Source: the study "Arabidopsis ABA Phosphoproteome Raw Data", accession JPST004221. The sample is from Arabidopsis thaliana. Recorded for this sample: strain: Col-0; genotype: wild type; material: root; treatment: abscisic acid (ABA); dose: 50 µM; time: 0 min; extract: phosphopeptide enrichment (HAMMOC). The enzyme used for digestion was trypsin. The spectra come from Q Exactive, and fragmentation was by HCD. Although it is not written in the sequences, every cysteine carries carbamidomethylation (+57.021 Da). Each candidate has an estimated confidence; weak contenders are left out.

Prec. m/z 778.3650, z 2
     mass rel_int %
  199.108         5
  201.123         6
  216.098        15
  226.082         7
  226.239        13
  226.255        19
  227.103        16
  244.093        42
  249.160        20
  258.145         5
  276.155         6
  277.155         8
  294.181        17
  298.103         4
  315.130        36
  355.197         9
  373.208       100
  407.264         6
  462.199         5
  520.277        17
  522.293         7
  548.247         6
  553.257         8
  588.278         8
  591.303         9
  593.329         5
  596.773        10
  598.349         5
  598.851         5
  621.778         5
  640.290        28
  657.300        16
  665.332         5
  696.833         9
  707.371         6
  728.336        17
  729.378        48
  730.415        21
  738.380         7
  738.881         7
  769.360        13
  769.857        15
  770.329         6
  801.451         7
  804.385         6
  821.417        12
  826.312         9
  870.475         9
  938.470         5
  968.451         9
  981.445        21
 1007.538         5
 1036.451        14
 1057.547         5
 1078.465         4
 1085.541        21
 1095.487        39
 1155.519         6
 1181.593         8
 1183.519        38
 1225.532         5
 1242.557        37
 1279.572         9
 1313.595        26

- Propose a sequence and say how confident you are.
  YLSSHS(+79.97)APLFPEK
Match confidence: high, 99%

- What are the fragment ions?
  199.11 [PE-CO internal] | 201.12 [LS internal] | 227.10 [PE internal] | 249.16 [a_2] | 258.15 [y_2-H2O] | 276.16 [y_2] | 277.16 [b_2] | 355.20 [y_3-H2O] | 373.21 [y_3] | 520.28 [y_4] | 553.26 [y_9²⁺] | 588.28 [b_5] | 591.30 [y_11-H3PO4²⁺] | 596.77 [y_10²⁺] | 640.29 [y_11²⁺] | 657.30 [b_6-H3PO4] | 696.83 [y_12²⁺] | 728.34 [b_7-H3PO4] | 729.38 [precursor-H3PO4²⁺] | 730.42 [y_6] | 769.36 [precursor-H2O²⁺] | 769.86 [precursor-NH3²⁺] | 801.45 [y_7] | 826.31 [b_7] | 870.48 [y_8-H3PO4] | 938.47 [b_9-H3PO4] | 968.45 [y_8] | 1007.54 [y_9-H3PO4] | 1036.45 [b_9] | 1085.54 [b_10-H3PO4] | 1155.52 [a_10] | 1181.59 [y_11-H3PO4] | 1183.52 [b_10] | 1279.57 [y_11]
Looks chimeric with: NEAFNCNNADIFK, 2+, precursor 778.85. Ions: 244.09 [b_2] | 294.18 [y_2] | 315.13 [b_3] | 407.26 [y_3] | 462.20 [b_4] | 522.29 [y_4] | 593.33 [y_5] | 707.37 [y_6] | 821.42 [y_7] | 981.45 [y_8] | 1095.49 [y_9] | 1242.56 [y_10] | 1313.60 [y_11]